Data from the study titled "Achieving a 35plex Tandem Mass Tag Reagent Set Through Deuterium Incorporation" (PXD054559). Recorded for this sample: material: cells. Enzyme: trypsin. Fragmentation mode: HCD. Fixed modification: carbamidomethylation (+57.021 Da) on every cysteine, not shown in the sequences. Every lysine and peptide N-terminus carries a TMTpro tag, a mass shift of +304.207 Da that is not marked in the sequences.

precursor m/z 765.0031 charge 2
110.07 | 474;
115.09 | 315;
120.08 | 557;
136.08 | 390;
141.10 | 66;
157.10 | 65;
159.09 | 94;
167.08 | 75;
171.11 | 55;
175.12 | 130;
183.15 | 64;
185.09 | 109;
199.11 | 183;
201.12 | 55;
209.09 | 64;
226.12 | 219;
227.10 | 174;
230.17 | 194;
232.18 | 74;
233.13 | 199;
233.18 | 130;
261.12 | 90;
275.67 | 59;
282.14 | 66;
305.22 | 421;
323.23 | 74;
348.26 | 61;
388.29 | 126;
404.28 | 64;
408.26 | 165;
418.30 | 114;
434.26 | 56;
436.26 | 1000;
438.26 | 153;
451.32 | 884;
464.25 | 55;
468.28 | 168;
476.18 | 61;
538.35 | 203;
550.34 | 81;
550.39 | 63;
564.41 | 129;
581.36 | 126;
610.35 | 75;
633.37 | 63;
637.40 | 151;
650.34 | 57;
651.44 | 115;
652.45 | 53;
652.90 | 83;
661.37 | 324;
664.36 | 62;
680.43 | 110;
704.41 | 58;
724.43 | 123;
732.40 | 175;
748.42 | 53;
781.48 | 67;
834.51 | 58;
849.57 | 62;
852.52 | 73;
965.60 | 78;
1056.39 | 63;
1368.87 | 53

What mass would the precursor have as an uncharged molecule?
1527.992 Da. Working: subtract the proton mass 1.00728 from the m/z, then multiply by 2.

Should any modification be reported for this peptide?
No, none.

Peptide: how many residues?
It has 8 residues.

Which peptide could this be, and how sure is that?
  YLVTALIK (99%)

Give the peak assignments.
451.32  y1 +K
564.41  y2 +I
849.57  y5 +TAL
468.28  b1 +Y
581.36  b2 +L
680.43  b3 +V
781.48  b4 +T
852.52  b5 +A
965.60  b6 +L
834.51  b5-H2O
136.08  imm. Y
305.22  tag ion

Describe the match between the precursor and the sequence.
The theoretical value, m/z 765.0015, yields a relative error of +2.0 ppm.

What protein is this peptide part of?
Chromosome transmission fidelity protein 8 homolog (CHTF8, P0CG13), residues 94 to 101.

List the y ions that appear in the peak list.
y1, y2 and y5.